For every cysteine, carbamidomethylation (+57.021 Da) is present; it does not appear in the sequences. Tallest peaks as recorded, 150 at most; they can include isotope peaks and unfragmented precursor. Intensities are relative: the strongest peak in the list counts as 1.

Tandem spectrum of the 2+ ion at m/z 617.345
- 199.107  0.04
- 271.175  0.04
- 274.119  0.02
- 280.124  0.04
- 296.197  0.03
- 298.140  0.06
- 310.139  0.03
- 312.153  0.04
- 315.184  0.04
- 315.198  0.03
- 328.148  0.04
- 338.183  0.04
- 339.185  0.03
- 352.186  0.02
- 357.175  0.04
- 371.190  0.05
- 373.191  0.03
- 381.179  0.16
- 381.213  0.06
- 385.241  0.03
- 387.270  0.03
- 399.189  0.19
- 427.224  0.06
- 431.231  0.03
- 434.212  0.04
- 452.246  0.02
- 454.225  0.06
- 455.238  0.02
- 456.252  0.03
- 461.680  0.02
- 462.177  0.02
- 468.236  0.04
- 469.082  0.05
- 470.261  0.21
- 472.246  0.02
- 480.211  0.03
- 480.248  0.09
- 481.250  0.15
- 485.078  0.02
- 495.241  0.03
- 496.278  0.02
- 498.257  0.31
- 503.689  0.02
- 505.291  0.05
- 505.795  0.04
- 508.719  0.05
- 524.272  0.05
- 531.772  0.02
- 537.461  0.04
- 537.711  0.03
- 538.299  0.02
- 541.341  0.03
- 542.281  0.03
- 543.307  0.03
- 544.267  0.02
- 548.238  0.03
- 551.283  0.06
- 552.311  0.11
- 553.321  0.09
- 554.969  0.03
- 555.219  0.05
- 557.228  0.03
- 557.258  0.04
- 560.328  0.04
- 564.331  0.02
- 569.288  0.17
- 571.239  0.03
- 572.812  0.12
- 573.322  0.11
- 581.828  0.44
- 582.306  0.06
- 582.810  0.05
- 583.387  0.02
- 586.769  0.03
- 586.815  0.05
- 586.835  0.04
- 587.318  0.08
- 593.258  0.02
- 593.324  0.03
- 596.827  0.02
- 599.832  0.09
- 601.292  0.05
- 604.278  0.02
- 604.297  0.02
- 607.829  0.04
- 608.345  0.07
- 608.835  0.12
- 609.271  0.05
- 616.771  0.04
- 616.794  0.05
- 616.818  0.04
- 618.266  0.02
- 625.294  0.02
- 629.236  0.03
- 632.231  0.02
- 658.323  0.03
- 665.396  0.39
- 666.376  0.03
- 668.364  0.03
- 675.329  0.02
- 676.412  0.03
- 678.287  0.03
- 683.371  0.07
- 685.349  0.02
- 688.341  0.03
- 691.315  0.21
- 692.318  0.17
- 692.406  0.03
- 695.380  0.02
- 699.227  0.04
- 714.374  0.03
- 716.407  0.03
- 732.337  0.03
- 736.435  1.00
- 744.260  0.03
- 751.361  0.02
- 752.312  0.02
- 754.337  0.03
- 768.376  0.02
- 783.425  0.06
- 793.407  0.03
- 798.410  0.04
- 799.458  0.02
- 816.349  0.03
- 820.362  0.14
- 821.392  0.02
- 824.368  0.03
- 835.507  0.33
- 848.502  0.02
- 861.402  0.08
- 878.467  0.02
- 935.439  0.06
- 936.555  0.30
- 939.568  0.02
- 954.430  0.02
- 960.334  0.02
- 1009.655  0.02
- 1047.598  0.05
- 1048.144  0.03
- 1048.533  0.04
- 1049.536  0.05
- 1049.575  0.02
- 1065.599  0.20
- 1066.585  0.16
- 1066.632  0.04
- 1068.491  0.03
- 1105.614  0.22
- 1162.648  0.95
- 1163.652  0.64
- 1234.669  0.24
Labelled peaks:
ion	m/z
b3	298.140
int(PET-18)	310.139
int(PET)	328.148
y2	338.183
a4	371.190
b4-18	381.179
b4	399.189
a5	470.261
b5-18	480.248
b5	498.257
b6-18	551.283
y4	552.311
b6	569.288
y10-17^2	573.322
y10^2	581.828
parent-18^2	608.345
parent-17^2	608.835
y5	665.396
y6	736.435
b8	783.425
y7	835.507
y8	936.555
y9	1065.599
y10	1162.648
y10+i	1163.652
Match: APETVAITLYR
Reliability: 0.99
Close rivals: nothing close
Formula: C56H92N14O17
Monoisotopic mass: 1232.6765 Da
Matched intensity: 53%
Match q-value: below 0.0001
From protein: DUF4139 domain-containing protein (CCNA_01089, A0A0H3C7A5)
Location: 63-73
Species: Caulobacter vibrioides
Precursor neutral mass: 1232.675 Da
Order not shown by the fragments: Y10-R11

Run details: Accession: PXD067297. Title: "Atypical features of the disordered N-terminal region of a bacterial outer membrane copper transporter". Taxonomy: Caulobacter vibrioides NA1000. Experimental condition: strain: NA1000; medium: PYE. Peptides were generated by digestion with trypsin. Acquisition instrument: timsTOF Pro.